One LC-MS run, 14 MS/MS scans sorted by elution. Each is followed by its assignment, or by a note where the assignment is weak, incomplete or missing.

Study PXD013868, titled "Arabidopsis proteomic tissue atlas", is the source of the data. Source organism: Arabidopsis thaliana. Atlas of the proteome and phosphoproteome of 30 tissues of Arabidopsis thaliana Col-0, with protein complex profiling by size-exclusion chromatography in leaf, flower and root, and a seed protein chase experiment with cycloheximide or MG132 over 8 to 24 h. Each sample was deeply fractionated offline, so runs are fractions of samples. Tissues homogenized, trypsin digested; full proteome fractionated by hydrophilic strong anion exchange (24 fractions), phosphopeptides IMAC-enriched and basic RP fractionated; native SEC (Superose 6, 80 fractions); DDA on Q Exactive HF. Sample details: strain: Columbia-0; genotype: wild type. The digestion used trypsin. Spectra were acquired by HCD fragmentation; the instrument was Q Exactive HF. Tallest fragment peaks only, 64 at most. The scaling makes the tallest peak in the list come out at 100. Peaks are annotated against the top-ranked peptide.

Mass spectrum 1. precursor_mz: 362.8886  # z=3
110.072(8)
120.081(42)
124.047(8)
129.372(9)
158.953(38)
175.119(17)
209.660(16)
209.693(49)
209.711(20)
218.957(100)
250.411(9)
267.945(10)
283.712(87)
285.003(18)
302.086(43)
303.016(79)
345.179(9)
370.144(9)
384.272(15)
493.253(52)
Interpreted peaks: y1 at 175.119; y4 at 493.253; b3 at 384.272; b2-NH3++ at 120.081
Peptide call: VRKPIGFNR
Match confidence: 0.90
Formula: C49H83N17O11 | Theoretical neutral mass: 1085.6458 Da | Matched intensity: 20% | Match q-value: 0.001

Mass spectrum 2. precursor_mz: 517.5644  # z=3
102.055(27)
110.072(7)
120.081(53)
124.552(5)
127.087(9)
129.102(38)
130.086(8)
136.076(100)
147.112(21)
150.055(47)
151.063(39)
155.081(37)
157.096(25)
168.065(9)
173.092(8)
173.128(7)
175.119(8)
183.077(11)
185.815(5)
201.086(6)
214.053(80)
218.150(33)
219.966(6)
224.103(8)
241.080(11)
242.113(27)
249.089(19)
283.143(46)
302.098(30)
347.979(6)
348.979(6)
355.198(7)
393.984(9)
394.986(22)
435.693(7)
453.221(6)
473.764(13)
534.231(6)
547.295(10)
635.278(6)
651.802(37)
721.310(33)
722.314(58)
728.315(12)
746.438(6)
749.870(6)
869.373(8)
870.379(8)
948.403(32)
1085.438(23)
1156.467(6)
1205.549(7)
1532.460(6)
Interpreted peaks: y1 at 147.112; y2 at 218.150; y6 at 728.315; y8 at 948.403; y11 at 1205.549; y12++ at 651.802; b2 at 249.089; y1-H2O at 129.102; y1-NH3 at 130.086; internal-PGS-H2O at 224.103; internal-PGS at 242.113; internal-PGSL at 355.198; Imm-E at 102.055; Imm-H at 110.072; Imm-Y at 136.076
Peptide call: TM(+15.99)PGSLGYEEHDAK
Match confidence: 0.90
Formula: C65H99N17O25S | Theoretical neutral mass: 1549.6719 Da | Matched intensity: 36% | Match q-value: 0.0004

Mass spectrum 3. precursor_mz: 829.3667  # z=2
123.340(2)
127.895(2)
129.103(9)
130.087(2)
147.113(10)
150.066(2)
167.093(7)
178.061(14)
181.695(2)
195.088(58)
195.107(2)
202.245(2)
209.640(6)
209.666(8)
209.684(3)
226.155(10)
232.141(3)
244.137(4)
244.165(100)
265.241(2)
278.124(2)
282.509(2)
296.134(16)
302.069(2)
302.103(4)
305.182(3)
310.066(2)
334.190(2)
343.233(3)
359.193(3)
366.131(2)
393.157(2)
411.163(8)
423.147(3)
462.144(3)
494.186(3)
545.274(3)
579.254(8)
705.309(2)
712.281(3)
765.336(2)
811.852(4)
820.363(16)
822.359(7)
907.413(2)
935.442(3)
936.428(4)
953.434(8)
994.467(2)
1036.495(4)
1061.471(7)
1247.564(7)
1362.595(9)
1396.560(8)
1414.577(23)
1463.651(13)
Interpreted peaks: y1 at 147.113; y2 at 244.165; y3 at 359.193; y4 at 545.274; y5 at 705.309; y8 at 1061.471; y10 at 1247.564; y11 at 1362.595; y12 at 1463.651; b2 at 195.088; b3 at 296.134; b4 at 411.163; b7 at 712.281; b9 at 953.434; b12 at 1414.577; y1-H2O at 129.103; y1-NH3 at 130.087; y2-H2O at 226.155; b3-H2O at 278.124; b4-H2O at 393.157; b6-H2O at 579.254; b12-H2O at 1396.560; a2 at 167.093; prec-H2O++ at 820.363; internal-C(+57.02)WD at 462.144
Peptide call: GHTDSVDQLC(+57.02)WDPK
Match confidence: 0.99
Formula: C70H104N20O25S | Theoretical neutral mass: 1656.7202 Da | Matched intensity: 76% | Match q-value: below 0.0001

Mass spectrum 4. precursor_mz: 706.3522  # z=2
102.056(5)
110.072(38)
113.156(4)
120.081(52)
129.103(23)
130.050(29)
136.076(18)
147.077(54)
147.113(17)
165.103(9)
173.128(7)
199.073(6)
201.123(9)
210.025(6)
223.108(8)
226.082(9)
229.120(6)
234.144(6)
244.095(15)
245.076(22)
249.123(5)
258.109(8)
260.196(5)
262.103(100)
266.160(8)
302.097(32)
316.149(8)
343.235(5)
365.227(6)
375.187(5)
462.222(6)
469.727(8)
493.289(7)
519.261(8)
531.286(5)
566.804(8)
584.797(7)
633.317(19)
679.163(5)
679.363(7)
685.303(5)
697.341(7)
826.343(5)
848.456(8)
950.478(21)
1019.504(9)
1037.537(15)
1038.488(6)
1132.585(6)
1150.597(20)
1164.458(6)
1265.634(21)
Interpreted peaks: y1 at 147.077; y2 at 262.103; y3 at 375.187; y4 at 462.222; b2 at 266.160; b3 at 365.227; b4 at 493.289; b5 at 679.363; b8 at 950.478; b9++ at 519.261; b10 at 1150.597; b11 at 1265.634; b11++ at 633.317; y1-NH3 at 130.050; y2-H2O at 244.095; y2-NH3 at 245.076; b9-H2O at 1019.504; b10-H2O at 1132.585; b10-H2O++ at 566.804; prec-H2O++ at 697.341; internal-SI-CO at 173.128; internal-SI at 201.123; internal-ID at 229.120; internal-SID at 316.149; Imm-H at 110.072
Peptide call: HKVQWGDVSIDQ
Match confidence: 0.99
Formula: C62H94N18O20 | Theoretical neutral mass: 1410.6892 Da | Matched intensity: 61% | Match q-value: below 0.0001

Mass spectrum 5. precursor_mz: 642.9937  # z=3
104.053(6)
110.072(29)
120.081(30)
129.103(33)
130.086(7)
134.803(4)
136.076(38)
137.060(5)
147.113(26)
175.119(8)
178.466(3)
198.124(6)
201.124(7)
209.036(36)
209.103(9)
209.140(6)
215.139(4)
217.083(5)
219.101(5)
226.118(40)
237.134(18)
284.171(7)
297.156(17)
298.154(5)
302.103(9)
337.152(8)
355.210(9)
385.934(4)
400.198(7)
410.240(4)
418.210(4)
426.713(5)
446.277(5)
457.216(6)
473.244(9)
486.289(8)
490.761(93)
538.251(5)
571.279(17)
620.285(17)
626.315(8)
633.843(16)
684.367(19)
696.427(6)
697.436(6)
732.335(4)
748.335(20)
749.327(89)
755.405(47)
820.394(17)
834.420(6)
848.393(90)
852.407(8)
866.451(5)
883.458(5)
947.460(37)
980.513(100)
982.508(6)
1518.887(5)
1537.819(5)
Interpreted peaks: y1 at 147.113; y2 at 284.171; y3 at 355.210; y5 at 571.279; y6 at 684.367; y7 at 755.405; y8 at 883.458; y9 at 980.513; y9++ at 490.761; b2 at 237.134; b3 at 400.198; b4 at 457.216; b5 at 620.285; b6 at 749.327; b7 at 848.393; b8 at 947.460; y1-H2O at 129.103; y1-NH3 at 130.086; a2 at 209.140; a7 at 820.394; internal-PQ-CO at 198.124; internal-AH at 209.103; internal-IT at 215.139; internal-TD at 217.083; internal-PQ at 226.118; internal-PQA at 297.156; internal-PQAI at 410.240; internal-PQAITD at 626.315; Imm-H at 110.072; Imm-Y at 136.076
Peptide call: HVYGYEVVPQAITDAHK
Match confidence: 0.99
Formula: C88H131N23O26 | Theoretical neutral mass: 1925.9636 Da | Matched intensity: 76% | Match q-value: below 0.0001

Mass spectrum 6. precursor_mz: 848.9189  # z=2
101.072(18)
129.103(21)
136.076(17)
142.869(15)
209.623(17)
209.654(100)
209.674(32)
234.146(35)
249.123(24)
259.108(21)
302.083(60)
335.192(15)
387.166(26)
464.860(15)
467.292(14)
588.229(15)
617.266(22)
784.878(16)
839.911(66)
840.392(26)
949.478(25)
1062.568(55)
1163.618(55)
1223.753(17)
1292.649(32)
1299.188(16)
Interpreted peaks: y2 at 234.146; y8 at 949.478; y9 at 1062.568; y10 at 1163.618; y11 at 1292.649; y1-H2O at 129.103; b2-H2O at 259.108; b3-H2O at 387.166; b5-H2O at 617.266; a2 at 249.123; prec-H2O++ at 839.911; prec-NH3++ at 840.392; Imm-Q at 101.072
Peptide call: EFQETLESLKEESK
Match confidence: 0.90
Formula: C73H117N17O29 | Theoretical neutral mass: 1695.8203 Da | Matched intensity: 55% | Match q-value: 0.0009

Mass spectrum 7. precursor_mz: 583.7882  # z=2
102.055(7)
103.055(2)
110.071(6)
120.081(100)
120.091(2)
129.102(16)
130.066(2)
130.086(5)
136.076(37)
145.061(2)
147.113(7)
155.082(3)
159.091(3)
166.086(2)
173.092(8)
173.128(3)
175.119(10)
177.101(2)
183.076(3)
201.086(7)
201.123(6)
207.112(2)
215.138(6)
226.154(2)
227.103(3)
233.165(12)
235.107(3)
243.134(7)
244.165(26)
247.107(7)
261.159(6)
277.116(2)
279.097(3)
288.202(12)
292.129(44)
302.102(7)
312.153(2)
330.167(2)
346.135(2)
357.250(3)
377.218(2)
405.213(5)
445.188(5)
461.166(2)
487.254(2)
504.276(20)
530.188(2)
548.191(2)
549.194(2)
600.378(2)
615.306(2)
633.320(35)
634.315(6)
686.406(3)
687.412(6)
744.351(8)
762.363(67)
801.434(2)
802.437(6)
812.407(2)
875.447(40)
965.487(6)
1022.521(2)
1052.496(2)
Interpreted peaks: y1 at 175.119; y2 at 288.202; y4 at 504.276; y5 at 633.320; y6 at 762.363; y7 at 875.447; y8 at 1022.521; b2 at 145.061; b3 at 292.129; b4 at 405.213; y4-NH3 at 487.254; y5-H2O at 615.306; y6-H2O at 744.351; a4 at 377.218; internal-LE-CO at 215.138; internal-FL-CO at 233.165; internal-LE at 243.134; internal-FL at 261.159; internal-SEL-H2O at 312.153; internal-SEL at 330.167; Imm-E at 102.055; Imm-F at 120.081
Peptide call: SGFLEESELR
Match confidence: 0.99
Formula: C50H79N13O19 | Theoretical neutral mass: 1165.5615 Da | Matched intensity: 64% | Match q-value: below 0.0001

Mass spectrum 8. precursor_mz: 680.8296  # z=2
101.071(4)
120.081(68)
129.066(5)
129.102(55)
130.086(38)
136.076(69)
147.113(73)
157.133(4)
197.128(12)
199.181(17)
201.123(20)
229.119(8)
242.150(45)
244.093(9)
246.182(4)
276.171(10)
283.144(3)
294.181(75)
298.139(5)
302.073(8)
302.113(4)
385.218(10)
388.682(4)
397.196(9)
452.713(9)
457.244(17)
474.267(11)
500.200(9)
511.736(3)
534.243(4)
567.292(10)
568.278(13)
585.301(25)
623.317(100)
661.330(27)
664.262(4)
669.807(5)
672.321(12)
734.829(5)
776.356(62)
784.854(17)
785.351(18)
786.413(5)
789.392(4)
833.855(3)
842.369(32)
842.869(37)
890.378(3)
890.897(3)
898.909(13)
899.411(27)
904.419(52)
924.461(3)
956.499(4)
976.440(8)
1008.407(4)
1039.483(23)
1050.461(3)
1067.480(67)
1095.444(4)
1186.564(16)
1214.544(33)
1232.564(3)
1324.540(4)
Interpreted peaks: y1 at 147.113; y2 at 294.181; y3 at 457.244; y4 at 585.301; y7 at 976.440; y9++ at 623.317; b2 at 229.119; b3 at 385.218; b5 at 661.330; b6 at 776.356; b6++ at 388.682; b7 at 904.419; b7++ at 452.713; b8 at 1067.480; b8++ at 534.243; b9 at 1214.544; y1-H2O at 129.102; y1-NH3 at 130.086; y2-H2O at 276.171; y4-H2O at 567.292; y4-NH3 at 568.278; b8-NH3 at 1050.461; a2 at 201.123; a8 at 1039.483; prec-NH3++ at 672.321; internal-DQ at 244.093; Imm-Q at 101.071; Imm-F at 120.081; Imm-Y at 136.076
Peptide call: DLRFEDQYFK
Match confidence: 0.99
Formula: C63H89N15O19 | Theoretical neutral mass: 1359.6459 Da | Matched intensity: 72% | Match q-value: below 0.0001

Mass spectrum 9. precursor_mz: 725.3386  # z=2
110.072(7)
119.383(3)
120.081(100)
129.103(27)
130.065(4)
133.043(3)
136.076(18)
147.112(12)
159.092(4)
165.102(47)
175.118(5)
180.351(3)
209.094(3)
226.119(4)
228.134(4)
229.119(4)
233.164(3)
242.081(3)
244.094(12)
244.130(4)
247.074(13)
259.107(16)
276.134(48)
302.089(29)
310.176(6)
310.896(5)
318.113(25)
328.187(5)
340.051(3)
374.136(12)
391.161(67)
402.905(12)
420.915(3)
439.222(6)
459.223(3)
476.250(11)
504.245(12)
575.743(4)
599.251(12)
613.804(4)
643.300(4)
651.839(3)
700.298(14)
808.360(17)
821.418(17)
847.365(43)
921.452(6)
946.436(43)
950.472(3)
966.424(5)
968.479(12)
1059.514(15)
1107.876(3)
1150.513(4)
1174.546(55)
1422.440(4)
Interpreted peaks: y1 at 147.112; y2 at 310.176; y3 at 439.222; y4 at 599.251; y5 at 700.298; y6 at 847.365; y7 at 946.436; y8 at 1059.514; y9 at 1174.546; b2 at 276.134; b3 at 391.161; b4 at 504.245; y1-H2O at 129.103; b2-NH3 at 259.107; b3-NH3 at 374.136; a4 at 476.250; internal-DI at 229.119; internal-QD at 244.094; internal-DIV at 328.187; Imm-F at 120.081; Imm-C(cam) at 133.043; Imm-Y at 136.076
Peptide call: FQDIVFTC(+57.02)EYK
Match confidence: 0.99
Formula: C67H96N14O20S | Theoretical neutral mass: 1448.6646 Da | Matched intensity: 66% | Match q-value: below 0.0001

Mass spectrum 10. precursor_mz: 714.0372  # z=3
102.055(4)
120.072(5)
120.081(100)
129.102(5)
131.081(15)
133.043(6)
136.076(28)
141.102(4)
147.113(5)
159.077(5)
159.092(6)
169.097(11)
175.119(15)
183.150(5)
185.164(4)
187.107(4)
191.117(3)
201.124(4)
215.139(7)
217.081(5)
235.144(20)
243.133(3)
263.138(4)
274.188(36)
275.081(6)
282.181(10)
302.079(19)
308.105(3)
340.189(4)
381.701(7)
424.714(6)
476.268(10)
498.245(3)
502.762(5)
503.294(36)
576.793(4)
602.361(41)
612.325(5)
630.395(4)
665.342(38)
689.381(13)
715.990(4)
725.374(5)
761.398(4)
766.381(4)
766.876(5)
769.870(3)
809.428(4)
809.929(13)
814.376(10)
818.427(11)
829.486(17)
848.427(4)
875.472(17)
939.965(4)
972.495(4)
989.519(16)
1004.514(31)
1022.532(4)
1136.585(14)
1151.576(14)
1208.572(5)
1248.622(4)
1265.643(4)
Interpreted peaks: y1 at 175.119; y4 at 503.294; y5 at 602.361; y7 at 829.486; y8 at 989.519; y9 at 1136.585; y10 at 1265.643; b5 at 665.342; b6++ at 381.701; b7 at 875.472; b8 at 1004.514; b8++ at 502.762; b9 at 1151.576; b12++ at 769.870; y8-NH3 at 972.495; y10-NH3 at 1248.622; internal-VS-H2O at 169.097; internal-VS at 187.107; internal-SL at 201.124; internal-IE-CO at 215.139; internal-IE at 243.133; internal-C(+57.02)N at 275.081; internal-FC(+57.02) at 308.105; internal-PIE at 340.189; Imm-E at 102.055; Imm-F at 120.081; Imm-C(cam) at 133.043; Imm-Y at 136.076
Peptide call: RPTYFPIEFC(+57.02)NLVSLQR
Match confidence: 0.99
Formula: C98H150N26O26S | Theoretical neutral mass: 2139.0935 Da | Matched intensity: 62% | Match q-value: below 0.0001
Likely also present: FAPHEGTKPFIC(+57.02)FIGEGFENVSELK/4 at m/z 714.10, with y1 at 147.113; y4 at 476.268; y6 at 689.381; y7 at 818.427; y11 at 1208.572

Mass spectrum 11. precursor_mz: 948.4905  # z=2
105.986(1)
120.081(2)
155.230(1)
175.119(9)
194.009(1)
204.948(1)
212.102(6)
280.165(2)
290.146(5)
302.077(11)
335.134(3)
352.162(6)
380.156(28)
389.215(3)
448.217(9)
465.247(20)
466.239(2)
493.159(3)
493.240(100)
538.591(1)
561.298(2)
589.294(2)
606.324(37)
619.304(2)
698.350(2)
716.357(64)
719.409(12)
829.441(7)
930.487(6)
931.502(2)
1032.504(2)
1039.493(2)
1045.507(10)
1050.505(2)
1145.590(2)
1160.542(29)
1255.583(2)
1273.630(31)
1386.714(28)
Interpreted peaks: y1 at 175.119; y2 at 290.146; y3 at 389.215; y5 at 619.304; y6 at 716.357; y7 at 829.441; y8 at 930.487; y9 at 1045.507; y10 at 1160.542; y11 at 1273.630; y12 at 1386.714; y6-H2O at 698.350; b4-NH3 at 380.156; b5-NH3 at 493.240; b6-NH3 at 606.324; b7-NH3 at 719.409; b10-NH3 at 1050.505; internal-PN at 212.102
Peptide call: QGPNILLDDTLPTEVDR
Match confidence: 0.99
Formula: C81H134N22O30 | Theoretical neutral mass: 1894.9636 Da | Matched intensity: 83% | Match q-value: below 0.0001

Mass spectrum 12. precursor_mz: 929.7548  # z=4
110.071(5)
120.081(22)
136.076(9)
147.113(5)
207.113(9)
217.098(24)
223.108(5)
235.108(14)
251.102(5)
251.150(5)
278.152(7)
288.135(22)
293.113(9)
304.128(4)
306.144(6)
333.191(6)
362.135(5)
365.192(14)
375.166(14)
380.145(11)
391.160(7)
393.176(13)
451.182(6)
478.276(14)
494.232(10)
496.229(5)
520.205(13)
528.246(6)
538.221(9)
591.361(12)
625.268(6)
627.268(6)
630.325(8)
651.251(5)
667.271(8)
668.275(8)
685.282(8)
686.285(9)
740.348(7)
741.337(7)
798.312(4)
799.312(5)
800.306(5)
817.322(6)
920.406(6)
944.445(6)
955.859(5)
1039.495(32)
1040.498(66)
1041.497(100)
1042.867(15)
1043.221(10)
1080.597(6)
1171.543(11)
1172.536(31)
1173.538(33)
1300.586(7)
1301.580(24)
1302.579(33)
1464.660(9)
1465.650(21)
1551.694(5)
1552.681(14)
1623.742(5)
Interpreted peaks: y1 at 147.113; y2 at 333.191; y5 at 630.325; y25+++ at 955.859; b3 at 365.192; b4 at 478.276; b5 at 591.361; y3-NH3++ at 223.108; Imm-H at 110.071; Imm-Y at 136.076
Peptide call: NLHLLPYPPVTRPELLNVNAVHEELNIPAEWK
Match confidence: 0.60

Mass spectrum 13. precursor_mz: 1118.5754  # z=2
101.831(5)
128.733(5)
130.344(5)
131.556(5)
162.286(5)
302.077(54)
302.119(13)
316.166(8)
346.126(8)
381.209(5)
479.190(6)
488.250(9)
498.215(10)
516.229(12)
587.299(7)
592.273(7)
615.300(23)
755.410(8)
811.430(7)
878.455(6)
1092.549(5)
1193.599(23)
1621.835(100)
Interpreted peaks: y8 at 878.455; y10 at 1092.549; y11 at 1193.599; y15 at 1621.835; y15++ at 811.430; b3 at 346.126; b5 at 516.229; b6 at 615.300; b5-H2O at 498.215; a6 at 587.299; internal-PFA at 316.166
Peptide call: TDELGVPFAITVDSDTSVTIR
Match confidence: 0.90
Formula: C97H158N24O36 | Theoretical neutral mass: 2235.1271 Da | Matched intensity: 62% | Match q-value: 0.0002

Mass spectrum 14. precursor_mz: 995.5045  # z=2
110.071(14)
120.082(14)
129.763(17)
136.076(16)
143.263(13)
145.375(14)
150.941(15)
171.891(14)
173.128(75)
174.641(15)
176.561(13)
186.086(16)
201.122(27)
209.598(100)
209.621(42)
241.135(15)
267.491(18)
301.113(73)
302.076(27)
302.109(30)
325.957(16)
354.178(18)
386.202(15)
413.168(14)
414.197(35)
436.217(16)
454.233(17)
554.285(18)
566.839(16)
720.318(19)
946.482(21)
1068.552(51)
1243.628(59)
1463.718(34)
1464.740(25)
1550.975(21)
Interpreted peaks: y11 at 1243.628; y13 at 1463.718; b2 at 186.086; b3 at 301.113; b4 at 414.197; a4 at 386.202; Imm-Y at 136.076
Peptide call: ANDILGYDLLDIC(+57.02)VNGPK
Match confidence: 0.90
Formula: C87H140N22O29S | Theoretical neutral mass: 1988.9877 Da | Matched intensity: 26% | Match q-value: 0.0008